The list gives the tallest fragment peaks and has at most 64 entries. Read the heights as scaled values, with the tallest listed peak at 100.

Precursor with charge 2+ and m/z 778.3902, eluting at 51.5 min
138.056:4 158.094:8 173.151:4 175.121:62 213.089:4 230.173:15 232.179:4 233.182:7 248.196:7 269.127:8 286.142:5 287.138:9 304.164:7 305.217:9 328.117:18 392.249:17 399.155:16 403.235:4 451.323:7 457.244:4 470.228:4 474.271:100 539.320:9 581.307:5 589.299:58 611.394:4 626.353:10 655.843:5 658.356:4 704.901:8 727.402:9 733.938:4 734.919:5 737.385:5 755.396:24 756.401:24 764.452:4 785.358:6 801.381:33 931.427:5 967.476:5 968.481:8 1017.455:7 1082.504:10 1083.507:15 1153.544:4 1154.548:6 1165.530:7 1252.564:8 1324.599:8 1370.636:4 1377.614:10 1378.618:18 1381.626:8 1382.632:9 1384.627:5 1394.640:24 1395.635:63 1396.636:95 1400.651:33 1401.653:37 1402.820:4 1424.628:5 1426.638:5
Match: [+304.2071]-SFSEPDDAVER (0.99)
Calculated monoisotopic mass: 1554.7487 Da
Mass error: +11.0 ppm
Matched intensity: 46%
Backbone bonds with an ion: 9 of 10
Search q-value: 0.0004
From protein: LIM domain only 7 (Lmo7, A0AAQ4VMW3)
Labelled peaks: 474.271 -> y4; 175.121 -> y1; 589.299 -> y5; 801.381 -> y7; 755.396 -> b4; 328.117 -> int. PDD; 392.249 -> b1; 399.155 -> int. PDDA; 1082.504 -> b7; 626.353 -> b3; 539.320 -> b2; 305.217 -> cleaved tag; 727.402 -> a4; 287.138 -> y2-NH3; 158.094 -> y1-NH3; 1017.455 -> y9; 304.164 -> y2; 967.476 -> b6; 737.385 -> b4-H2O; 286.142 -> int. DAV; 457.244 -> y4-NH3; 403.235 -> y3; 213.089 -> int. PD; 1153.544 -> b8

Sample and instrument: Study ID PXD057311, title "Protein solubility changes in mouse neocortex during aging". organism=Mus musculus. The proteins were cleaved with trypsin. Precursors were fragmented using HCD; instrument: Orbitrap Exploris 480.